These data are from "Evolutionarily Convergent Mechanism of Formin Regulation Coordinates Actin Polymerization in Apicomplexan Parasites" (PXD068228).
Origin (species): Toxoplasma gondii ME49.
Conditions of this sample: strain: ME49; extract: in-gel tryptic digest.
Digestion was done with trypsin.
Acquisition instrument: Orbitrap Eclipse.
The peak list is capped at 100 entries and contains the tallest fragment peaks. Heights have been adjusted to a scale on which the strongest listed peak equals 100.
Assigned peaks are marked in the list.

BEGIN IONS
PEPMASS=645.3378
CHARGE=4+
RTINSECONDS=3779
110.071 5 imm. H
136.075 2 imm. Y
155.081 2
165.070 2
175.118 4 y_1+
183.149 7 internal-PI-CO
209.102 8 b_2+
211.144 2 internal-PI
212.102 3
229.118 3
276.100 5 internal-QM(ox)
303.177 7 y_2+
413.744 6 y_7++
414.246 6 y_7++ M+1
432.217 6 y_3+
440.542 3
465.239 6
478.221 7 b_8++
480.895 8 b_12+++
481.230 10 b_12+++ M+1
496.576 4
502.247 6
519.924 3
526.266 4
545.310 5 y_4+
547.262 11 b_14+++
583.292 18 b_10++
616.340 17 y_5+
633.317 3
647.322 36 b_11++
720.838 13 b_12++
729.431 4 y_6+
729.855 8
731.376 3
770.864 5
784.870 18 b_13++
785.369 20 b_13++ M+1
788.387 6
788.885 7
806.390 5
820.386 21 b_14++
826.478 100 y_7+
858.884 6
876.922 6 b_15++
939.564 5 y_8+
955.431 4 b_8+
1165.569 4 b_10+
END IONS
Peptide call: HANYDRPTPIQM(ox)QAIPIALEQR
P(correct): 99%
Mods: oxidation on M12; Calculated monoisotopic mass: 2577.3122 Da; Bonds covered: 14 of 21; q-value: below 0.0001; Neutral mass: 2577.322 Da; Residues the ladder does not order: H1-A2, N3-T8, P9-I10